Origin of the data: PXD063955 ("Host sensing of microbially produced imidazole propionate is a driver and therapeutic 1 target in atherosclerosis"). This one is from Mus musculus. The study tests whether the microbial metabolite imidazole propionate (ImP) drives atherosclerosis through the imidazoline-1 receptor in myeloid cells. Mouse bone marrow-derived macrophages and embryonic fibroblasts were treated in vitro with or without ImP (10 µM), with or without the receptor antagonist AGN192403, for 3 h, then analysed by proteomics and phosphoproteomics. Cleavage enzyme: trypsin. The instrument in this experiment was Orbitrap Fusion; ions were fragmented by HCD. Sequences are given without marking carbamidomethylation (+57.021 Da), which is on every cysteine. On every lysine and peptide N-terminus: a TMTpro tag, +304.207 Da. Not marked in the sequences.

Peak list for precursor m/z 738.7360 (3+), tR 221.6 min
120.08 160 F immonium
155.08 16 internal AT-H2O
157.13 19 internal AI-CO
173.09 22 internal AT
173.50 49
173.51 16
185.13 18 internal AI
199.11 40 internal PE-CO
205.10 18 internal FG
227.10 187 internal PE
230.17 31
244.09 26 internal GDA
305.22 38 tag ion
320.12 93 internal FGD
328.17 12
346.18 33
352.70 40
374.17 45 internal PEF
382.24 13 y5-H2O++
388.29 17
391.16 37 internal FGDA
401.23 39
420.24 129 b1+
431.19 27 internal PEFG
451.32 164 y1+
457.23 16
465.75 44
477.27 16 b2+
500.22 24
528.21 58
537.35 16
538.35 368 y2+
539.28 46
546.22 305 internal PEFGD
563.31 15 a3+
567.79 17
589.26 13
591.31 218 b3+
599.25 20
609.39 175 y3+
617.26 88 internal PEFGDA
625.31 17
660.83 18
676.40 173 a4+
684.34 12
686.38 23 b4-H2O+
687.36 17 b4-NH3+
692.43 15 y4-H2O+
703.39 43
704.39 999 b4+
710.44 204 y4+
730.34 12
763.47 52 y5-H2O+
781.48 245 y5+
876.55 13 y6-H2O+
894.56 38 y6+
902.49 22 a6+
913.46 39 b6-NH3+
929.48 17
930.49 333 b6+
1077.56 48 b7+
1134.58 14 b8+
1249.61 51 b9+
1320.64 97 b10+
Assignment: N(+0.98)GNLPEFGDAIATASK
P(correct): 99%
Mods: deamidation on N1 | Formula: C85[13C]14H158N20[15N]4O32 | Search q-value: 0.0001 | Protein: Talin-1 (Tln1, P26039) | Residues: 1416-1431 | Species: Mus musculus | Order not fixed by the main ion series: P5-E6